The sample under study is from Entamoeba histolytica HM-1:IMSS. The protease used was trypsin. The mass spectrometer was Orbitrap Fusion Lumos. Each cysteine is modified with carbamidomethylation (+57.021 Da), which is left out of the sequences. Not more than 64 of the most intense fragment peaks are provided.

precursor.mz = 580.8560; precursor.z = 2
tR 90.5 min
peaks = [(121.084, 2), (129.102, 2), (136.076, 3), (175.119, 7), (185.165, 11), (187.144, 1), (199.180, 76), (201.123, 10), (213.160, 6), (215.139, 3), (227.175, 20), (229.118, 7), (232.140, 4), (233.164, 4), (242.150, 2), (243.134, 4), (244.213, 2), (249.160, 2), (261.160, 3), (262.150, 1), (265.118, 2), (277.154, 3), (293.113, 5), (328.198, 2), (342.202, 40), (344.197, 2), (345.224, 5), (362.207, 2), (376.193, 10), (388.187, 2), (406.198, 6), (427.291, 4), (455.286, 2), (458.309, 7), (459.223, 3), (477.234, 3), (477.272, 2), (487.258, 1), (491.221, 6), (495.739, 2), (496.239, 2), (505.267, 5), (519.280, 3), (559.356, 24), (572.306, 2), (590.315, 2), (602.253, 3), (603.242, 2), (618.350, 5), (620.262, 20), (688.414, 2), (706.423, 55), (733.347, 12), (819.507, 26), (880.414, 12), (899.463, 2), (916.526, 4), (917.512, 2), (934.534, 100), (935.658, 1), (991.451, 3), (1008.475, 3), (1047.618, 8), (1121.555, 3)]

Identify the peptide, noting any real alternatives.
LIDIFTLLGR (confident, 99%)

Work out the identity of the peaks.
y1 +R: 175.119
y2 +G: 232.140
y3 +L: 345.224
y4 +L: 458.309
y5 +T: 559.356
y6 +F: 706.423
y7 +I: 819.507
y8 +D: 934.534
y9 +I: 1047.618
b2 +LI: 227.175
b3 +D: 342.202
b4 +I: 455.286
y3-NH3: 328.198
y6-H2O: 688.414
y8-H2O: 916.526
y8-NH3: 917.512
a2: 199.180
a4: 427.291
internal-TL-CO: 187.144
internal-ID-CO: 201.123
internal-TL: 215.139
internal-ID: 229.118
internal-IF-CO: 233.164
internal-IF: 261.160
internal-IFT-H2O: 344.197
internal-IFT: 362.207
internal-DIFT: 477.234
Probable second peptide in the scan: VLEYIIQFIEDNSR/3 at m/z 580.31, with b2 213.160, y2 262.150, y3 376.193, y4 491.221, b4 505.267, b5 618.350, y5 620.262, y6 733.347, y7 880.414, y8 1008.475, y9 1121.555